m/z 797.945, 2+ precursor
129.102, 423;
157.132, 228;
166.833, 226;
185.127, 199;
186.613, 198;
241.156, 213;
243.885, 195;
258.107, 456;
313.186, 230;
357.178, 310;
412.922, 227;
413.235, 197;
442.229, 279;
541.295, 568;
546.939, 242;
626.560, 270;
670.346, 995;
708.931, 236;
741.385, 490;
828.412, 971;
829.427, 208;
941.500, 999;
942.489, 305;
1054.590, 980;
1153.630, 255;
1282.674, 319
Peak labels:
y1-H2O: 129.102
a2: 157.132
b2: 185.127
QE internal: 258.107
b3: 313.186
QEV internal: 357.178
b4: 442.229
b5: 541.295
y7: 670.346
y8: 741.385
y9: 828.412
y10: 941.500
y11: 1054.590
y12: 1153.630
y13: 1282.674
Rank 1: ALQEVILSAGPQGSPK (0.99)
PTMs: none | Elemental formula: C70H119N19O23 | Bond coverage: 8 of 15 | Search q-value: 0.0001 | Taxon: Aspergillus brasiliensis | Observed mass: 1593.875 Da | Residues the ladder does not order: A1-L2, G10-K16

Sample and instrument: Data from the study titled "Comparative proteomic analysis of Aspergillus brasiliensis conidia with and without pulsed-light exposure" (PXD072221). The biological source of the sample is Aspergillus brasiliensis CBS 101740. Conditions of this sample: strain: CBS 101740; material: conidia; treatment: pulsed light; dose: 1.24 J/cm2. Protease for the digest: trypsin. The instrument used was Q Exactive HF.